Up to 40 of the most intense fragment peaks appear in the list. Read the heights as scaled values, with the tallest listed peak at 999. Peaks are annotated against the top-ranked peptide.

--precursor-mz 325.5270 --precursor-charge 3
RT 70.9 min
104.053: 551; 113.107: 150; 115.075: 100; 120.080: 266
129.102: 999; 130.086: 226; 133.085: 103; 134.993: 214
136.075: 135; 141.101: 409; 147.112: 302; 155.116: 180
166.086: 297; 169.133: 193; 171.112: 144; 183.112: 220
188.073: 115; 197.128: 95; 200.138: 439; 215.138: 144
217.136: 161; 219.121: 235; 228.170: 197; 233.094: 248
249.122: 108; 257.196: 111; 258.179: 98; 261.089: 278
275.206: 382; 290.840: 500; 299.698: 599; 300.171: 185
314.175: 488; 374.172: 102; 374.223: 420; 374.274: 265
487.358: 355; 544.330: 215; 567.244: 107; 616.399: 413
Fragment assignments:
ion	m/z
M immonium	104.05
y1-H2O	129.10
y1-NH3	130.09
y1	147.11
a2	200.14
y2-H2O	257.20
y2-NH3	258.18
y2	275.21
y5-H2O++	299.70
LME internal	374.17
y6++	374.22
y3	374.27
y4	487.36
y5	616.40
Candidates, best first:
1) NLMEIVKK (0.99)
Mods: none; Chemical formula: C43H79N11O12S; Calculated monoisotopic mass: 973.5630 Da; Intensity explained: 49%; Species: Homo sapiens; Residues whose order the peaks leave open: N1-L2

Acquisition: Organism: Homo sapiens. The study asks how similar mesenchymal stem cells derived from human embryonic stem cells are to bone marrow-derived mesenchymal stem cells, using the parental embryonic stem cells as reference, by RNA-seq and SILAC proteomics. For proteomics, the three cell types were SILAC-labelled (light, medium, heavy) and mixed 1:1:1. Each mix was split into cytosolic, nuclear and chromatin-bound fractions in three replicates, and each was analysed in 12 peptide fractions. Recorded for this sample: material: cultured cells; method: SILAC triplex (light, medium, heavy), Q Exactive HCD DDA; mixed cell types: embryonic stem cells, embryonic stem cell-derived MSC, bone marrow-derived MSC; extract: nuclear protein fraction; fraction: 11. Proteins were cut into peptides with trypsin. Peptide fragmentation: HCD.